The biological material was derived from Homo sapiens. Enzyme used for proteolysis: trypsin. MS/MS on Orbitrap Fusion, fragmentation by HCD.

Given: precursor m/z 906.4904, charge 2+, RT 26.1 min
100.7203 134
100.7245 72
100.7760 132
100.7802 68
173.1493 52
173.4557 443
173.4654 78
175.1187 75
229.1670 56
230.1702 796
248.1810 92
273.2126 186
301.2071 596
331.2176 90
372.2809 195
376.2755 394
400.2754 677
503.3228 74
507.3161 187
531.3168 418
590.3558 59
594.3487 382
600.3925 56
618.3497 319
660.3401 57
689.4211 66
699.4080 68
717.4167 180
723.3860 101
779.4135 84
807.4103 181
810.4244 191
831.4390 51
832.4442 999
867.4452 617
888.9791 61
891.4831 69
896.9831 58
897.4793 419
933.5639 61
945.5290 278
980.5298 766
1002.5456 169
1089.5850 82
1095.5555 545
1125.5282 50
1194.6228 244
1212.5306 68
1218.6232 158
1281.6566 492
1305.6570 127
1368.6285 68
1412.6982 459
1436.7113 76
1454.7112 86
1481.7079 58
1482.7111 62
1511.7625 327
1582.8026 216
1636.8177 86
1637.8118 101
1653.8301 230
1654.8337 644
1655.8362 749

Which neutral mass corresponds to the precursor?
Computed: 1810.966 Da. Method: (m/z − 1.00728) × 2.

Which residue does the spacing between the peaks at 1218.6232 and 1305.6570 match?
Difference 87.0338, in line with serine (S) (residue mass 87.0320).

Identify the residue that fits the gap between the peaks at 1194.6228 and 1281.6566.
Delta = 87.0338; match: serine (S) (residue mass 87.0320).

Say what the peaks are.
230.17: whole tag
273.21: a1
301.21: b1
372.28: a2
376.28: y1
400.28: b2
503.32: a3
507.32: y2
531.32: b3
590.36: a4
594.35: y3
618.35: b4
689.42: a5
699.41: b5-H2O
717.42: b5
723.39: y4
810.42: y5
832.44: b6
867.45: y6
897.48: p-H2O 2+
945.53: b7
980.53: y7
1002.55: b8
1089.59: b9
1095.56: y8
1194.62: y9
1218.62: b10
1281.66: y10
1305.66: b11
1412.70: y11
1511.76: y12

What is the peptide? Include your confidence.
  [TMT6plex]-AVMSVDLGSESMK[TMT6plex]	very strong

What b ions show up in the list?
b1, b2, b3, b4, b5, b6, b7, b8, b9, b10 and b11.